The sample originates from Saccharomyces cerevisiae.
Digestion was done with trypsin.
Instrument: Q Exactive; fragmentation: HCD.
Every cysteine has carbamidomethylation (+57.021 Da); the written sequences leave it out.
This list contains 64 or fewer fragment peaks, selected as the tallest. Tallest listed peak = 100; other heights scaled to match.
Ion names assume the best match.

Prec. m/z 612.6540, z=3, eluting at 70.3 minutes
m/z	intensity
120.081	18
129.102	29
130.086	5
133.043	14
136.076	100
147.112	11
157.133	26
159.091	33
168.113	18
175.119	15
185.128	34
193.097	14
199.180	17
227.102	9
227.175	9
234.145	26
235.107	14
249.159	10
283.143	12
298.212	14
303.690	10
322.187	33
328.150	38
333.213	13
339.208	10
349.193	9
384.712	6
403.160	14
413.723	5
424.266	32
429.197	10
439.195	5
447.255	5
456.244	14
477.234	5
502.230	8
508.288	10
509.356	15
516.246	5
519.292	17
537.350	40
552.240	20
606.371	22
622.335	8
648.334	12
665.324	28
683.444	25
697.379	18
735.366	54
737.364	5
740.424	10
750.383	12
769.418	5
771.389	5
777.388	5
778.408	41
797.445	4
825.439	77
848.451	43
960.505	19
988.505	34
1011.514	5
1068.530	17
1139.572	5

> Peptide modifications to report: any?
None.

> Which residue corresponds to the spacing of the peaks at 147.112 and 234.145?
The gap is 87.033, which matches serine (S), residue mass 87.032.

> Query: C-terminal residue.
K = lysine.

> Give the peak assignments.
y1 = 147.112, y2 = 234.145, y3 = 333.213, y4 = 519.292, y5 = 648.334, y6 = 735.366, y7 = 848.451, y8 = 1011.514, y9 = 1068.530, y10 = 1139.572, b4 = 424.266, b5 = 537.350, b6 = 697.379, b6 2+ = 349.193, b7 2+ = 384.712, b8 = 825.439, b9 = 988.505, y1-H2O = 129.102, y1-NH3 = 130.086, b3-H2O 2+ = 168.113, a5 = 509.356, a8 = 797.445, a9 = 960.505, internal AI-CO = 157.133, internal AI = 185.128, internal SEW = 403.160, internal SEWV = 502.230, internal LSEW = 516.246, imm(C(cam)) = 133.043, imm(Y) = 136.076, imm(W) = 159.091

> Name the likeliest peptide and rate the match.
1. RPVAICAGYLSEWVSK (99%)

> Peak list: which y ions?
y1, y2, y3, y4, y5, y6, y7, y8, y9 and y10.

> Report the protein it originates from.
Sterol-4-alpha-carboxylate 3-dehydrogenase ERG26, decarboxylating (ERG26, P53199), residues 280 to 295.

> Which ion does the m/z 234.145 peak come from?
Ion y2 is the peak at m/z 234.145: the last 2 residues (SK), charge 1+.